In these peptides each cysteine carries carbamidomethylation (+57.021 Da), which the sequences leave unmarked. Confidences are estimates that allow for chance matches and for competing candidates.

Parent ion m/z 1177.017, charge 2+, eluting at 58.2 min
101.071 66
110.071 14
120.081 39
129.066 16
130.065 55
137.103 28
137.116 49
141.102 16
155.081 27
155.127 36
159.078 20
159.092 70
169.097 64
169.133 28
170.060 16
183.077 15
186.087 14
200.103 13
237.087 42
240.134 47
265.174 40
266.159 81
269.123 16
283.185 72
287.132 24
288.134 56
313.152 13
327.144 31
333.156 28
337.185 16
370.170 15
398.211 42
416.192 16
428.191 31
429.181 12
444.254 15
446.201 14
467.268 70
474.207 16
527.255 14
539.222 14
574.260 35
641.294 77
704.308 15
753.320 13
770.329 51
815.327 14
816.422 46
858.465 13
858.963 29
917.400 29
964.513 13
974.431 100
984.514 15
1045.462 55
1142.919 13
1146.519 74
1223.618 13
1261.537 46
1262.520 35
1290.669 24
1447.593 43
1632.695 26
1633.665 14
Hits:
1. WTGTQFGQWDTAGFENEDQK[Label:13C(6)15N(2)], 99%
Modified residues: a heavy SILAC label on K20 | Formula: C98[13C]6H141N25[15N]2O36 | Protein: Lysine-rich nucleolar protein 1 (KNOP1, Q1ED39) | Taxon: Homo sapiens
Fragment annotation: y1 (155.127); y2 (283.185); y3 (398.211); y4 (527.255); y5 (641.294); y6 (770.329); y7 (917.400); y8 (974.431); y9 (1045.462); y10 (1146.519); y11 (1261.537); y12 (1447.593); y14 (1632.695); b2 (288.134); b4 (446.201); b5 (574.260); y1-H2O (137.116); y2-H2O (265.174); y2-NH3 (266.159); y6-NH3 (753.320); b3-H2O (327.144); b4-H2O (428.191); b6-NH3 (704.308); AG internal (129.066); TG internal (159.078); GQ internal (186.087); GTQ-H2O internal (269.123); GTQ internal (287.132); QFG internal (333.156); imm Q (101.071); imm F (120.081); imm W (159.092)

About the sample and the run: The origin of the sample is Homo sapiens. Sample details: strain: HEK293T; material: nuclear extract pull-down; extract: mononucleosome pull-down, in-gel digest; bait: H2AK119ub1 mononucleosome and unmodified H2A mononucleosome mixed. The protease used was trypsin. The instrument was Q Exactive, and the fragmentation method was HCD.